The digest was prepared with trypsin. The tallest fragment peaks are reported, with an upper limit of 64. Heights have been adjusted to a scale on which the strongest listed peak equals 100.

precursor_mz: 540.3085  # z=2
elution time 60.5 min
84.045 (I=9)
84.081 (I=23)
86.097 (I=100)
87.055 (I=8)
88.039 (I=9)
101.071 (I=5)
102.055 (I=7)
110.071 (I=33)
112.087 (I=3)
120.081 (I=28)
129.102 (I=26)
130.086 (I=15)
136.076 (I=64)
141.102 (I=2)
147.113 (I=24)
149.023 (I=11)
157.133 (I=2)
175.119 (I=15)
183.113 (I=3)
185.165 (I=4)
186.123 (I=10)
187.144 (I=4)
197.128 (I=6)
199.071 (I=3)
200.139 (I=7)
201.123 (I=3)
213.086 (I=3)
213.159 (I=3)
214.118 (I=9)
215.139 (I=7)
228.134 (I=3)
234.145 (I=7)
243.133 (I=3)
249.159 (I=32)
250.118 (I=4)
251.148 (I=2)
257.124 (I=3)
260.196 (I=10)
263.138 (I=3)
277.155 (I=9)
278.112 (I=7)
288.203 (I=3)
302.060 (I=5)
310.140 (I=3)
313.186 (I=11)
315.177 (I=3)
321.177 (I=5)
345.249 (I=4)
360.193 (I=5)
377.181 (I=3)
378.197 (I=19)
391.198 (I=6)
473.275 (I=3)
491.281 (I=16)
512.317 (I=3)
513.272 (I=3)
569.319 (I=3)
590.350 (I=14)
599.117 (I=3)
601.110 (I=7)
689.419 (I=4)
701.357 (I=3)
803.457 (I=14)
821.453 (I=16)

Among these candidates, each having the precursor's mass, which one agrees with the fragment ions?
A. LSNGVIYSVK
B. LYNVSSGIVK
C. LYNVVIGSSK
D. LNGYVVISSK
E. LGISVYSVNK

The answer is LYNVVIGSSK, option C. b and y ions matched: 2 for A, 6 for B, 10 for C, 4 for D and 1 for E.

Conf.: firm
Peak labels:
imm(L/I)	86.097
imm(Y)	136.076
a(2)	249.159
y(1)-H2O	129.102
y(1)	147.113
imm(K-NH3)	84.081
y(4)	378.197
y(5)	491.281
y(1)-NH3	130.086
y(6)	590.350
y(8)	803.457
int. NVV	313.186
int. NV-CO	186.123
int. NV	214.118
b(2)	277.155
imm(N)	87.055
int. YN	278.112
y(2)	234.145
b(3)	391.198
y(3)	321.177
int. VI-CO	185.165
int. YN-CO	250.118
y(7)	689.419
int. VI	213.159
y(5)-H2O	473.275
int. YNV	377.181